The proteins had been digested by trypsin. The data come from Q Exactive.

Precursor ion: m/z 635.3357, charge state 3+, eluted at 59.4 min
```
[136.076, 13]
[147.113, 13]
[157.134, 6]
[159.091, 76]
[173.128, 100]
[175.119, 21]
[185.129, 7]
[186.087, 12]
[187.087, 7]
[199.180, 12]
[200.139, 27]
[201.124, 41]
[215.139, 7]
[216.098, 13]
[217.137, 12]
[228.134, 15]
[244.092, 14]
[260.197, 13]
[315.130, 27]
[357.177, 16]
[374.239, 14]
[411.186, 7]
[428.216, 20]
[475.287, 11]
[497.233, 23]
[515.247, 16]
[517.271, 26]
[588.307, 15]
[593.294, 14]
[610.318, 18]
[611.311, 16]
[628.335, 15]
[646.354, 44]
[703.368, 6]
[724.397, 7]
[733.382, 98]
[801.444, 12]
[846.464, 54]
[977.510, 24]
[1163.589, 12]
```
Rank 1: SIANELIWMLSGNTNIK
Conf.: 99%
Monoisotopic mass: 1902.9873 Da
Explained intensity: 83%
Bond coverage: 12 of 16
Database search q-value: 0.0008
Precursor neutral mass: 1902.985 Da
Order not shown by the fragments: S1-I2, A3-E5, G12-N13
Interpreted peaks: 173.13 -> a2, 733.38 -> y7, 159.09 -> Imm-W, 846.46 -> y8, 646.35 -> y6, 201.12 -> b2, 315.13 -> int. ANE, 200.14 -> int. NI-28, 977.51 -> y9, 497.23 -> b5-18, 428.22 -> int. IANE, 610.32 -> b6-18, 611.31 -> b6-17, 357.18 -> int. NEL, 515.25 -> b5, 628.34 -> b6, 228.13 -> int. NI, 244.09 -> int. NE, 374.24 -> y3, 147.11 -> y1, 216.10 -> int. NT, 260.20 -> y2, 1163.59 -> y10, 186.09 -> int. AN, 475.29 -> y4, 185.13 -> int. IA, 157.13 -> int. IA-28